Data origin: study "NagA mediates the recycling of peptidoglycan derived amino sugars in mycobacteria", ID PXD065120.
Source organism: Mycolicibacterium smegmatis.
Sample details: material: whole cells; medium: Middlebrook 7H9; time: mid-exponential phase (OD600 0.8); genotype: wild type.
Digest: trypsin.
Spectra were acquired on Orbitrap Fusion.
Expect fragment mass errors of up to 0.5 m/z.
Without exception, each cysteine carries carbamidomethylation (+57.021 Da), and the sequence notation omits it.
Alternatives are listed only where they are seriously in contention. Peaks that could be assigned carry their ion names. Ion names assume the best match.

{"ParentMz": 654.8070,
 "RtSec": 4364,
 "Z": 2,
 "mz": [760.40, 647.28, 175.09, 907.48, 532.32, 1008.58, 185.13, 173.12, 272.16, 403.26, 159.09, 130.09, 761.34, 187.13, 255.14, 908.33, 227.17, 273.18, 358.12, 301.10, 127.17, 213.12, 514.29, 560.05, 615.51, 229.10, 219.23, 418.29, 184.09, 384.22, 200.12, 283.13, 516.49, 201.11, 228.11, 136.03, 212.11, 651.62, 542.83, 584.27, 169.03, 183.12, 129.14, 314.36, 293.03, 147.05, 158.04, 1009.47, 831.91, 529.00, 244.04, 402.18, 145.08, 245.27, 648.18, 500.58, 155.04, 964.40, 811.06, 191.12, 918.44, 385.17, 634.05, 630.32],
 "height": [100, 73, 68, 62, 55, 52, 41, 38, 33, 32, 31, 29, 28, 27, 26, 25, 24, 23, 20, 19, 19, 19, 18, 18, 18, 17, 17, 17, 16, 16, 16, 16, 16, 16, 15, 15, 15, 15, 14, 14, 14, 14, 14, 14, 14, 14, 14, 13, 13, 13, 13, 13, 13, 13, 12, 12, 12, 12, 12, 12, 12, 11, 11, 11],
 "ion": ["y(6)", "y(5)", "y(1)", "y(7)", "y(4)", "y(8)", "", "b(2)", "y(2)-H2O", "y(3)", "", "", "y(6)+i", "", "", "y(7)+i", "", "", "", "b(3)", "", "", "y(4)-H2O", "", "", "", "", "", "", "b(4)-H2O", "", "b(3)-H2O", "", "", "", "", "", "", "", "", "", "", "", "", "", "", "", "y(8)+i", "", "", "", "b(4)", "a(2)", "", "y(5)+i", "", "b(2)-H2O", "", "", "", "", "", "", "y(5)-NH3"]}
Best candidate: GDQTFLDELDR (very high)
Formula: C55H85N15O22; Theoretical neutral mass: 1307.5994 Da; Bond coverage: 8 of 10; Species: Mycolicibacterium smegmatis; Order not fixed by the main ion series: G1-D2, L9-D10